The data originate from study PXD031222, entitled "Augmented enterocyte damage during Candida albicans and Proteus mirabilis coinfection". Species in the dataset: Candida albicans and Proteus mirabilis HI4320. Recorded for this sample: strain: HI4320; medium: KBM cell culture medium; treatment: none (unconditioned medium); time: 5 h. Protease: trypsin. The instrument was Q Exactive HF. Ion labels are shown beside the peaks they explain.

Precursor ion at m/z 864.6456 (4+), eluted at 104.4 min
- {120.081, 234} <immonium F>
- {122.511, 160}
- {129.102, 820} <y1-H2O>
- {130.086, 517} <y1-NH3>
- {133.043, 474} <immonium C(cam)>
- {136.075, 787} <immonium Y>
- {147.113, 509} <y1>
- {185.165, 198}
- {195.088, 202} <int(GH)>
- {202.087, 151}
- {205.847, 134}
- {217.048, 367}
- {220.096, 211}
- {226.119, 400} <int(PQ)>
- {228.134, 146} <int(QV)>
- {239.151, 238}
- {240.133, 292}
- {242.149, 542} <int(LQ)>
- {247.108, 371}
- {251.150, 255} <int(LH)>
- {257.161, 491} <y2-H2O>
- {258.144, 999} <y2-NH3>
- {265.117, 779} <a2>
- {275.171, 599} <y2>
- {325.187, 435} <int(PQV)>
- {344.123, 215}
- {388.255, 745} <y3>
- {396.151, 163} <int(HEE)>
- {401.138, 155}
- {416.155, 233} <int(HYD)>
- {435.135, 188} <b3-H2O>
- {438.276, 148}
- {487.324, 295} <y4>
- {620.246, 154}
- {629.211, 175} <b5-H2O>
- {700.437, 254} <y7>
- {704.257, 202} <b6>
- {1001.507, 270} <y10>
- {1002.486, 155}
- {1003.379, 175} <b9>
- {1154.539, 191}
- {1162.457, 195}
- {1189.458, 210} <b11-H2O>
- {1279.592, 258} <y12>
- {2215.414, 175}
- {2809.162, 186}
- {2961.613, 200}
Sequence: EYC(+57.02)GHGIGEGFHEEPQVLHYDADDGGVVLQK [high, 90%]
Modifications: carbamidomethylation on C3; Formula: C151H219N41O51S; Calculated monoisotopic mass: 3454.5524 Da; Precursor mass error: +0.2 ppm; Intensity explained: 74%; Bonds covered: 9 of 30; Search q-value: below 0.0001; Observed mass: 3454.553 Da; Order taken from the database: E1-G6, I7-E9, G10-H19, Y20-D21, A22-D24, G25-V27